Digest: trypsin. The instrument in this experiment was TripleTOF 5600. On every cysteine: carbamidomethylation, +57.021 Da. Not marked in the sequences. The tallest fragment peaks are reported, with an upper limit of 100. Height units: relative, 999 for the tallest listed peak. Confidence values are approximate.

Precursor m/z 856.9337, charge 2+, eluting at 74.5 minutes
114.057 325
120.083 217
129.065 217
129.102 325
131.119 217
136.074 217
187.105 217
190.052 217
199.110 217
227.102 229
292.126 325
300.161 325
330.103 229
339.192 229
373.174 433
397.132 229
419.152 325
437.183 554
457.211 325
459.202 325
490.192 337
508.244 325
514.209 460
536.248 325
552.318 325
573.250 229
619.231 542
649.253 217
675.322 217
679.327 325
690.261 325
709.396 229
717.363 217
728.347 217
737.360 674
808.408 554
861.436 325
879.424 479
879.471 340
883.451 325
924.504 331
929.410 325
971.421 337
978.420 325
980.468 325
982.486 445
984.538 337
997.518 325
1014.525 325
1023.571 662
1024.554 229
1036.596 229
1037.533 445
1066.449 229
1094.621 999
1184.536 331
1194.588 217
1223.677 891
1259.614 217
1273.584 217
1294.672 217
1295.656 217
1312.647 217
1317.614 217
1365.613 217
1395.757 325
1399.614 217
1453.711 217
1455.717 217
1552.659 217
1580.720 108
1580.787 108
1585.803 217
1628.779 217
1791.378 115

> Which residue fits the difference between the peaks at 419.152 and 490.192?
The interval measures 71.040 and matches alanine (A), residue mass 71.037.

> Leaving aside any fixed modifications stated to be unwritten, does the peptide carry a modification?
Modified: yes (acetylation on the N-terminus and oxidation on M1).

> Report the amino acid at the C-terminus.
Arginine, written R.

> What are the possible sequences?
#1 (+42.01)-M(+15.99)QTAEAVSATIYTIR, very high

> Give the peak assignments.
imm. Y 136.074
b1 190.052
b3 419.152
b4 490.192
y4 552.318
b5 619.231
b6 690.261
y8 924.504
b9-H2O 929.410
y9 1023.571
y10 1094.621
y11 1223.677
y12 1294.672
y13 1395.757

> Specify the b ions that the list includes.
b1, b3, b4, b5 and b6.

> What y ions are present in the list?
y4, y8, y9, y10, y11, y12 and y13.

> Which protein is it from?
Bryoporin-like (LOC109104052, A0A9Q9ZKK3), residues 1 to 15; the same sequence is also encoded elsewhere (other genes: 1).